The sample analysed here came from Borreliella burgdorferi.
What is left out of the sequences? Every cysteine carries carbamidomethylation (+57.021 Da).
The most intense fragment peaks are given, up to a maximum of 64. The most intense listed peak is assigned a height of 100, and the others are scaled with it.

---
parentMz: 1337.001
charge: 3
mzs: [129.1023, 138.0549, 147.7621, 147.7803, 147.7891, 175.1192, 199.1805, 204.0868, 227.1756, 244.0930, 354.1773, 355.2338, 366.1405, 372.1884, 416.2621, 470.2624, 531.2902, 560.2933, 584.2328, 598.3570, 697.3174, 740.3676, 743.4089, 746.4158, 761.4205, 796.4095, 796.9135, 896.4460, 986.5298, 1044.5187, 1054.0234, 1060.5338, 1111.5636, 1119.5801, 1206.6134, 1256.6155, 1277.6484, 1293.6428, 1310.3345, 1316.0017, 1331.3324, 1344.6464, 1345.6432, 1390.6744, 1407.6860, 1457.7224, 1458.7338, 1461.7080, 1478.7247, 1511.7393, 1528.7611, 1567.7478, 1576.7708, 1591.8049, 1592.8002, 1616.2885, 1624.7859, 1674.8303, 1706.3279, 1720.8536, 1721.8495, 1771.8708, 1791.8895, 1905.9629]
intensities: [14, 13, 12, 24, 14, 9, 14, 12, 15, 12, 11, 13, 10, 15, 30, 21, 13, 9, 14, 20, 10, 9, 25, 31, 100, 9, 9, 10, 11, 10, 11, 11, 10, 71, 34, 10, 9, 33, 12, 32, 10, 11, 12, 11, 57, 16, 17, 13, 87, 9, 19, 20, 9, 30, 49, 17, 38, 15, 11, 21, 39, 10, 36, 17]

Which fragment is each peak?
175.1192 = y1, 199.1805 = a2, 227.1756 = b2, 244.0930 = int. QD, 355.2338 = b3, 372.1884 = int. QDK, 416.2621 = y3, 470.2624 = b4, 531.2902 = y4, 560.2933 = y9^2, 584.2328 = int. PQNED, 598.3570 = b5, 697.3174 = int. PQNEDI, 743.4089 = b6-H2O, 746.4158 = y6, 761.4205 = b6, 796.4095 = y14^2, 796.9135 = y14^2 iso1, 896.4460 = y16^2, 986.5298 = b8, 1060.5338 = y19^2, 1119.5801 = y9, 1206.6134 = y10, 1293.6428 = y11, 1331.3324 = precursor-NH3^3, 1344.6464 = b11, 1345.6432 = b11 iso1, 1407.6860 = y12, 1457.7224 = b12, 1458.7338 = b12 iso1, 1461.7080 = y13-NH3, 1478.7247 = y13, 1511.7393 = b13-NH3, 1528.7611 = b13, 1591.8049 = y14, 1592.8002 = y29-CH4SO^2, 1616.2885 = y29-NH3^2, 1624.7859 = y29^2, 1706.3279 = y30^2, 1720.8536 = y15, 1721.8495 = y15 iso1, 1771.8708 = b15-NH3, 1791.8895 = y16

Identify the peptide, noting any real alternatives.
LLQDKYPQNEDIAM(+15.99)LTNTLAEIANSSPFESKDLQR
Estimated confidence: secure, 99%